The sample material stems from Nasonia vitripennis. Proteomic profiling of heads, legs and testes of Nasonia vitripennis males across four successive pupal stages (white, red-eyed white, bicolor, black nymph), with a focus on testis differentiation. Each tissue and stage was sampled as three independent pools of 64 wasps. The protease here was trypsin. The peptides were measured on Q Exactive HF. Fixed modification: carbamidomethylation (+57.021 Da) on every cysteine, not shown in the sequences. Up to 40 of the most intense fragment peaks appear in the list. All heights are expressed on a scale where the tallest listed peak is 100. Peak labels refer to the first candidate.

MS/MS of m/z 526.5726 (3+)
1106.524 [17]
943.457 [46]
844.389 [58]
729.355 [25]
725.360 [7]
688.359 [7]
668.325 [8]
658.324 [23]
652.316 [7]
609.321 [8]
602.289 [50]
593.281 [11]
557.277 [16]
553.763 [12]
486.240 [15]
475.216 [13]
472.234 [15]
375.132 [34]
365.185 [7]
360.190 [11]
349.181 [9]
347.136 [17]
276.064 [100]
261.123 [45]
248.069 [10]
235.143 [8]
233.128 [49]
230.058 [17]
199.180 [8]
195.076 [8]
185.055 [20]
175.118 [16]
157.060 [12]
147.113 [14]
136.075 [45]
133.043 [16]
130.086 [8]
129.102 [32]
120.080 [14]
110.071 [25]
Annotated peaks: immonium H at 110.071, a1 at 133.043, immonium Y at 136.075, y1 at 175.118, int(PY-CO) at 233.128, a2 at 248.069, int(PY) at 261.123, b2 at 276.064, a3 at 347.136, y3 at 349.181, int(VPY) at 360.190, y7(2+) at 365.185, b3 at 375.132, y9(2+) at 472.234, int(DVPY) at 475.216, y4 at 486.240, y10(2+) at 553.763, y5 at 557.277, y11-H2O(2+) at 593.281, y11(2+) at 602.289, y6 at 658.324, y7 at 729.355, y8 at 844.389, y9 at 943.457, y10 at 1106.524
Call: CDVPYVDATAHSSR
ID confidence: firm, 99%
Other possibilities: n/a
Share of listed intensity explained: 79%; Backbone bonds with an ion: 11 of 13; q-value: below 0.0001; From protein: Bifunctional glutamate/proline--tRNA ligase (A0A7M7QFY7); Neutral mass: 1576.696 Da; Residues whose order the peaks leave open: C1-D2